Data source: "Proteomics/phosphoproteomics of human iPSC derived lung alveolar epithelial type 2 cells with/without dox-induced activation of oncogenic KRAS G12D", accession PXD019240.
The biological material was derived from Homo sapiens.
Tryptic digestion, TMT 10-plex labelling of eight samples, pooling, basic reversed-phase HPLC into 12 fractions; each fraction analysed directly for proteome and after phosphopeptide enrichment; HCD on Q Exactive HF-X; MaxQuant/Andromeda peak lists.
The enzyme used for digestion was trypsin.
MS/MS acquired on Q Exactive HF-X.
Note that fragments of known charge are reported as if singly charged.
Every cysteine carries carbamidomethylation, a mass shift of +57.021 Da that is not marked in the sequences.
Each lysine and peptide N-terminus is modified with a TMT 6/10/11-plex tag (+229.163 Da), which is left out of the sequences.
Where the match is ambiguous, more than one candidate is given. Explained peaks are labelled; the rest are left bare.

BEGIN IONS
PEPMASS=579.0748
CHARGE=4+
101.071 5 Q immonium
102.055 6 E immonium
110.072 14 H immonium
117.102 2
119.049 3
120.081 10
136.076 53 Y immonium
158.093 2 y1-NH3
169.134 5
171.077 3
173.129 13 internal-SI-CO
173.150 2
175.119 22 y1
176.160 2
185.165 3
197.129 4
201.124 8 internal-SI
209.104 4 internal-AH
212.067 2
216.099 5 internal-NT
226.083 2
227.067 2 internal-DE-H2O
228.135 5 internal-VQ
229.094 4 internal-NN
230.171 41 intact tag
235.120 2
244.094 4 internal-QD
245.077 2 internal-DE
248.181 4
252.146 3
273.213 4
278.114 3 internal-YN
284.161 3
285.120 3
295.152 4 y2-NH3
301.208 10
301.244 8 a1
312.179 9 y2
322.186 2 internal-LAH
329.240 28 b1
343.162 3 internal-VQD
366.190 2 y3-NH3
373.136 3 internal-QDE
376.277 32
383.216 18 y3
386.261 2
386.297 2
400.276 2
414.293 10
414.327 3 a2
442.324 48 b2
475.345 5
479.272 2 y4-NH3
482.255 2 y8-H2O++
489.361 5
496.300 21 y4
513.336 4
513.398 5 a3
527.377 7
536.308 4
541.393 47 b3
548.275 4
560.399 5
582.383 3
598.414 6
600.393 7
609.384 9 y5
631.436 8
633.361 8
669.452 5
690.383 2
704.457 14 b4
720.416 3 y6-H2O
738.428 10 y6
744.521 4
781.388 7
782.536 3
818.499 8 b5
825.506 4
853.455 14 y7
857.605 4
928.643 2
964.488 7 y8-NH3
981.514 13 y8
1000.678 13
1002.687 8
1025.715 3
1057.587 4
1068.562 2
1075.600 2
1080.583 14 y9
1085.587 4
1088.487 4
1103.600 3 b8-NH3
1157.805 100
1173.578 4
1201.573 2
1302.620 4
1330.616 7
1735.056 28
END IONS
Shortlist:
* VLVYNNTSIVQDEILAHR | 0.99
Formula: C100[13C]4H170N27[15N]O31; Calculated monoisotopic mass: 2312.2691 Da; Mass error: +0.4 ppm; Backbone bonds with an ion: 14 of 17; From protein: DNA-directed RNA polymerases I and III subunit RPAC1 (POLR1C, O15160); Taxon: Homo sapiens; Precursor neutral mass: 2312.270 Da; Residues whose order the peaks leave open: N6-I9